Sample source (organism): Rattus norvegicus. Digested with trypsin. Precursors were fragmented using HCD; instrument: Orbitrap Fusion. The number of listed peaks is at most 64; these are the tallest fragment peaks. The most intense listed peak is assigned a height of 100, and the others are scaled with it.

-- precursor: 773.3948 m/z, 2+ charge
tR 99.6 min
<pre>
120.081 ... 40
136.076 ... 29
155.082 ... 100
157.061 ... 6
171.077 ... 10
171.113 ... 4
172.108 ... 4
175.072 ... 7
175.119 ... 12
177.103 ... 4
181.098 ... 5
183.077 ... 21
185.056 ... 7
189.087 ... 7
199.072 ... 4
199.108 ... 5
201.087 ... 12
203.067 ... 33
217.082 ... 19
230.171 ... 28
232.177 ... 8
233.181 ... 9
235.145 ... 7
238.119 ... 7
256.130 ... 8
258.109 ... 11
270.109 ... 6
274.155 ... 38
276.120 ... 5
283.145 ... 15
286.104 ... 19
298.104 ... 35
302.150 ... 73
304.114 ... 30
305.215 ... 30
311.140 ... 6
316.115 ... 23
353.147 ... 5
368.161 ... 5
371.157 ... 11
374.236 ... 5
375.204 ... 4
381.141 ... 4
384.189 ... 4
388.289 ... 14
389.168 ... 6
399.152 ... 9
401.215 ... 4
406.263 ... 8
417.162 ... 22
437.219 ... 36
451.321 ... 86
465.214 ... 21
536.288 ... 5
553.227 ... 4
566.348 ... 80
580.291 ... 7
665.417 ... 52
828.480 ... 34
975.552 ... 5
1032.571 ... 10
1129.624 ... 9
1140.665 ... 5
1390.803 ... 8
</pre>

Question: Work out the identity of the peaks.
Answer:
mz,ion
451.321,y1 +K[TMTpro]
566.348,y2 +D
665.417,y3 +V
828.480,y4 +Y
975.552,y5 +F
1032.571,y6 +G
1129.624,y7 +P
201.087,b2 +[Acetyl]-AS
316.115,b3 +D
417.162,b4 +T
183.077,b2-18
298.104,b3-18
399.152,b4-18
553.227,b6-18
389.168,a4
155.082,internal PG
171.113,internal TP-28
175.072,internal SD-28
181.098,internal TP-18
185.056,internal SD-18
189.087,internal DT-28
199.072,internal DT-18
199.108,internal TP
203.067,internal SD
217.082,internal DT
238.119,internal TPG-18
256.130,internal TPG
283.145,internal FY-28
286.104,internal SDT-18
302.150,internal PGF
304.114,internal SDT
311.140,internal FY
368.161,internal GFY
371.157,internal DTPG
465.214,internal PGFY
120.081,imm. F
136.076,imm. Y
305.215,whole tag

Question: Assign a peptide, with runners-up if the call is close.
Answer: [Acetyl]-ASDTPGFYVDK[TMTpro], probability 0.99

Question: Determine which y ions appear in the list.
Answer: y1, y2, y3, y4, y5, y6 and y7.